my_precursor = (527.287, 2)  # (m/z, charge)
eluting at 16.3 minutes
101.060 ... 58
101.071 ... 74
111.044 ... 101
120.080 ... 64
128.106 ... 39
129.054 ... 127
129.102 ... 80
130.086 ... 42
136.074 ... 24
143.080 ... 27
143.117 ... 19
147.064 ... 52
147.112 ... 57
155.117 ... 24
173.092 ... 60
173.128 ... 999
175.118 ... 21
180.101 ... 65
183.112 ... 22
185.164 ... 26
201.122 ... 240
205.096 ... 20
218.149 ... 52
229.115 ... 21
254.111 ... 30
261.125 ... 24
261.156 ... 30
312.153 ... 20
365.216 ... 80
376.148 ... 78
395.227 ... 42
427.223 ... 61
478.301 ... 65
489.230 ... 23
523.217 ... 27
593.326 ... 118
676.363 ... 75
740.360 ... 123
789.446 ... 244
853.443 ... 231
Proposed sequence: TVLM[Oxidation]DLFAK
P(correct): 99%
Calculated mass: 1052.5576 Da; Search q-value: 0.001; Protein match: Hydroxymethylglutaryl-CoA synthase A (hgsA, P54872); Position in protein: 96-104; Protein's organism: Dictyostelium discoideum; Neutral mass: 1052.559 Da; Order not fixed by the main ion series: T1-V2
Assigned peaks:
120.080  F immonium
129.102  y_1-H2O
130.086  y_1-NH3
147.112  y_1
173.128  a_2
183.112  b_2-H2O
201.122  b_2
218.149  y_2
229.115  DL internal
261.125  LM[Oxidation] internal
261.156  LF internal
365.216  y_3
395.227  y_7-CH4SO 2+
427.223  y_7 2+
478.301  y_4
523.217  M[Oxidation]DLF internal
593.326  y_5
676.363  y_6-CH4SO
740.360  y_6
789.446  y_7-CH4SO
853.443  y_7

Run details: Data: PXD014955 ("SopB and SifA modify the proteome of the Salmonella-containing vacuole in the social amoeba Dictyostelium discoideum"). The study covers Dictyostelium discoideum and Salmonella enterica subsp. enterica serovar Typhimurium str. 14028S. Vacuole-enriched fractions run on NuPAGE 4-12% gel, each lane cut into 10 slices, reduced, alkylated, in-gel trypsin digestion, C18 desalting; nano-LC (EASY-nLC 1000, 15 cm C18, 30 min gradient) on Q Exactive Plus, DDA top-10 HCD. The sample: fraction: gel slice 6. Protease for the digest: trypsin. The fragmentation method was HCD.